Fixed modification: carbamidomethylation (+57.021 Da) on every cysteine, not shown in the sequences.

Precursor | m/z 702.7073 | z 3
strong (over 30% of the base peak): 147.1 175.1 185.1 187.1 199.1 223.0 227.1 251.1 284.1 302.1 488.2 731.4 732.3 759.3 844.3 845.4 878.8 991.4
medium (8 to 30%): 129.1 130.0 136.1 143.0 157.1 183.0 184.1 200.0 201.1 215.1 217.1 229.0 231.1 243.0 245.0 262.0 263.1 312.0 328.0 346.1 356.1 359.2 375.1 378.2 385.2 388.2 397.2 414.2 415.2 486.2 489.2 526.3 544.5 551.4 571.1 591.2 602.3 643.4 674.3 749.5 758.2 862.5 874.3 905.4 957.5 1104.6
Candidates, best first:
- SYLEGSLLASGALLGADELAR, high
Chemical formula: C92H152N24O32; Calculated monoisotopic mass: 2105.1004 Da; Precursor mass error: -0.2 ppm; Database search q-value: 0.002; Order not fixed by the main ion series: S1-Y2, L3-A12, L19-A20
Fragment assignments:
175.1  y1
359.2  y3
488.2  y4
302.1  y5++
674.3  y6
731.4  y7
844.3  y8
957.5  y9
251.1  b2
874.3  b18++
157.1  y1-H2O
229.0  y2-NH3
346.1  b3-H2O
223.0  a2
136.1  immonium Y
732.3  y7 isotope

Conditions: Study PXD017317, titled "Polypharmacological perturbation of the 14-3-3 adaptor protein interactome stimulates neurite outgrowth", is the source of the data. Sample: Rattus norvegicus. Sample details: material: cortical neuron lysate; time: 7 days in vitro; extract: GST-14-3-3 epsilon pull-down. The protein sample was treated with trypsin for digestion. Spectrometer: Orbitrap Fusion. Fragment masses are of low resolution, good to about 0.5 m/z.